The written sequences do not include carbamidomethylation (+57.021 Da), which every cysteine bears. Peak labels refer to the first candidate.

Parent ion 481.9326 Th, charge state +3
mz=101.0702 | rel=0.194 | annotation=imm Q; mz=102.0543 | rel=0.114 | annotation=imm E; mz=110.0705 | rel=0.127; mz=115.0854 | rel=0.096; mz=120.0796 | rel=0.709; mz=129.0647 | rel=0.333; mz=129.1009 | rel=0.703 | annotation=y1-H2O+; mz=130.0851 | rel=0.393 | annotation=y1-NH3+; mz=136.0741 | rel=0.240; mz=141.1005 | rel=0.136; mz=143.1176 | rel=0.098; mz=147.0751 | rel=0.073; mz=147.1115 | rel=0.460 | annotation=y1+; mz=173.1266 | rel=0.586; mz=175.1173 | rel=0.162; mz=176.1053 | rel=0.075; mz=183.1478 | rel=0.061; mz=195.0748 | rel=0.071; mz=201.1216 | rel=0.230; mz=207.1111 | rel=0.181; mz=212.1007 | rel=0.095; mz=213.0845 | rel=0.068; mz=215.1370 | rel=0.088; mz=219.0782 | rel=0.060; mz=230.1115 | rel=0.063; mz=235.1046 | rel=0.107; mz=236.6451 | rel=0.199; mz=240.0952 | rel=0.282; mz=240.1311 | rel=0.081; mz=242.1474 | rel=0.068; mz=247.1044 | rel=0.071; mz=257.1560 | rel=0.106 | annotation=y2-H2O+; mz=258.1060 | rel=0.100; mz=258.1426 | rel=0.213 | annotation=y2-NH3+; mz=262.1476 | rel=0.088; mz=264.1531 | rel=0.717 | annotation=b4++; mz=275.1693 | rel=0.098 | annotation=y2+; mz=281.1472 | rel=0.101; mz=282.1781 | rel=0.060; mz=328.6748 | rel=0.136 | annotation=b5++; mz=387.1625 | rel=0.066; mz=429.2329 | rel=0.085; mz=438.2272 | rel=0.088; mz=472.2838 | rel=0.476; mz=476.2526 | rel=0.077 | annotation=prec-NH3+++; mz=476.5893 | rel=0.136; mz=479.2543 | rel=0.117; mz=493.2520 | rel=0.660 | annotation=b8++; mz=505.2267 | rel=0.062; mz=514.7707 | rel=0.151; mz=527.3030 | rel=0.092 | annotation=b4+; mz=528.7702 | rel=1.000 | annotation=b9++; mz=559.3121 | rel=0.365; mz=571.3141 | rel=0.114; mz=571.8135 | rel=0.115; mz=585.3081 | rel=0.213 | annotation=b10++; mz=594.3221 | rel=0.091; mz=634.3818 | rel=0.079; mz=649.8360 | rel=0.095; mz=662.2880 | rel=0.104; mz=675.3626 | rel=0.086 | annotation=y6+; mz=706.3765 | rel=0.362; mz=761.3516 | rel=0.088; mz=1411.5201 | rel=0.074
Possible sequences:
1. RRVDELSEALQK - very strong
Mods: none; Elemental formula: C60H106N20O21; Theoretical neutral mass: 1442.7841 Da; Backbone bonds with an ion: 7 of 11

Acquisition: Digested with trypsin. Instrument used: Q Exactive. Fragmentation used: HCD.